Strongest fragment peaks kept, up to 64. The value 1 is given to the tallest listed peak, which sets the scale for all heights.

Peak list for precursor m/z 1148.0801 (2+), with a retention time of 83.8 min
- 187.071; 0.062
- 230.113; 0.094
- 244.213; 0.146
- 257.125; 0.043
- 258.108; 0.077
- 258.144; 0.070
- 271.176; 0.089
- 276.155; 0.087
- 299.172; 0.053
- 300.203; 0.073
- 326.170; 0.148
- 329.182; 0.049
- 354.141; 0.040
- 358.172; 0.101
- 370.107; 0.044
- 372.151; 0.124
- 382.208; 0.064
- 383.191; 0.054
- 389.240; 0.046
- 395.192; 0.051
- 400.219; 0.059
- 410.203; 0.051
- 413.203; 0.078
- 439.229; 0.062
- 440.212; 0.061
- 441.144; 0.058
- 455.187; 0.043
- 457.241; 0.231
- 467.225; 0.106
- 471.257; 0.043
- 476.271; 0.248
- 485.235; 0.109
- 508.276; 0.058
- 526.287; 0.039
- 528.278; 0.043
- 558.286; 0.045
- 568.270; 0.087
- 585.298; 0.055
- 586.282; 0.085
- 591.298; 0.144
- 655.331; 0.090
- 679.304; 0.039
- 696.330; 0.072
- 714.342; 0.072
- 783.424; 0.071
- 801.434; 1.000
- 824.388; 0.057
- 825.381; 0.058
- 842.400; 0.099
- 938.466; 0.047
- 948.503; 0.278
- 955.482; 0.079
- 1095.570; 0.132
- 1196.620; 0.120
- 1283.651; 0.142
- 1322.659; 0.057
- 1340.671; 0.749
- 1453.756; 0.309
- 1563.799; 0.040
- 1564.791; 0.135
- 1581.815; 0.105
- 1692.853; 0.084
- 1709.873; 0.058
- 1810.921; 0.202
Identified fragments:
  187.07 b2
  230.11 a3
  257.13 internal QQ
  258.11 b3
  258.14 y2-18
  276.16 y2
  299.17 internal QIG
  326.17 internal PLD
  329.18 internal GGIT
  354.14 b5-18
  358.17 internal TQQ
  372.15 b5
  389.24 y3
  400.22 internal GITQ
  413.20 internal PLDS
  457.24 a6
  467.23 b6-18
  471.26 internal ITQQ
  476.27 y4
  485.24 b6
  526.29 internal PLDSI
  558.29 a7
  568.27 b7-18
  586.28 b7
  591.30 y5
  655.33 internal PLDSIE
  696.33 b8-18
  714.34 b8
  783.42 y7-18
  801.43 y7
  824.39 b9-18
  825.38 b9-17
  842.40 b9
  948.50 y8
  955.48 b10
  1095.57 y9
  1196.62 y10
  1283.65 y11
  1322.66 y12-18
  1340.67 y12
  1453.76 y13
  1563.80 y14-18
  1564.79 y14-17
  1581.82 y14
  1692.85 y15-17
  1709.87 y15
  1810.92 y16
Candidates:
#1 GEAGGITQQIGSTFFPLDSIEK	high
Modifications: none | Matched intensity: 86% | Bonds covered: 17 of 21 | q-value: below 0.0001 | From protein: Eukaryotic translation initiation factor 5B (EHI_127340, C4LX06) | Position in protein: 328-349 | Order taken from the database: G1-E2, P16-L17, E21-K22

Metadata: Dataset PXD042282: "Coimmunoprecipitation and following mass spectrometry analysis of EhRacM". Species sampled: Entamoeba histolytica HM-1:IMSS. The sample: strain: HM-1:IMSS; material: trophozoites; genotype: empty vector (pEhEx-HA mock); treatment: DSP crosslinking; medium: BIS medium; extract: anti-HA co-immunoprecipitation eluate. Digestion of the proteins employed trypsin. Mass spectrometer: Orbitrap Fusion Lumos.